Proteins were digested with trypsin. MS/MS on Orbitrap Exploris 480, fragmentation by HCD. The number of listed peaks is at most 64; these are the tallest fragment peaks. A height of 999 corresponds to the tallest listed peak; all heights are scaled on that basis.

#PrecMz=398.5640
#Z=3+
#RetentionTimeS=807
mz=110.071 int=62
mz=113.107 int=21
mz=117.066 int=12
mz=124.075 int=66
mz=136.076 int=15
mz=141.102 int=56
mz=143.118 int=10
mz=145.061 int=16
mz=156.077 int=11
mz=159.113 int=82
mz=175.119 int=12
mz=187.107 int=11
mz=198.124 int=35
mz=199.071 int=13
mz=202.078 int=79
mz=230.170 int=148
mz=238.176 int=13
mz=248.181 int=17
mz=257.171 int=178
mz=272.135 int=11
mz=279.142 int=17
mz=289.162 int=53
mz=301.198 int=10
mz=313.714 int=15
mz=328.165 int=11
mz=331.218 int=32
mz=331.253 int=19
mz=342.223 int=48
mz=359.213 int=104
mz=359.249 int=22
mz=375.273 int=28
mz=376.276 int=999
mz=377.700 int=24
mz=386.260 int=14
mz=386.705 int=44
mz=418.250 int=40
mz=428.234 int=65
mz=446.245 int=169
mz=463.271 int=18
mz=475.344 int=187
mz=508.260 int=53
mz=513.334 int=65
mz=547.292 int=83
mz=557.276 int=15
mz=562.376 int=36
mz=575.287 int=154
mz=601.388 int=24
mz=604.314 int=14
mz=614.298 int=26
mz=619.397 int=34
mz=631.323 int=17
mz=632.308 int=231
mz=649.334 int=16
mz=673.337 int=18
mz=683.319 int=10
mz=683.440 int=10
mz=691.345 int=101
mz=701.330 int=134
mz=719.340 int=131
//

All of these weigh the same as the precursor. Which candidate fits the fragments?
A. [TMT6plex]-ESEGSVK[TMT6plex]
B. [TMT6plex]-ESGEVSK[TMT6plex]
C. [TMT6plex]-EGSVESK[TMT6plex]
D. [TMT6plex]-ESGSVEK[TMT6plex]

Candidate A.

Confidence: 99%
Ions assigned: 376.276 (y1); 632.308 (b4); 475.344 (y2); 446.245 (b2); 575.287 (b3); 230.170 (intact tag); 701.330 (b5-18); 719.340 (b5); 359.213 (b1); 691.345 (a5); 547.292 (a3); 159.113 (int. SV-28); 428.234 (b2-18); 418.250 (a2); 562.376 (y3); 619.397 (y4); 331.218 (a1); 614.298 (b4-18); 601.388 (y4-18); 359.249 (y1-17); 145.061 (int. GS); 557.276 (b3-18); 604.314 (a4); 238.176 (y2(2+)); 117.066 (int. GS-28); 187.107 (int. SV); 301.198 (y4-18(2+))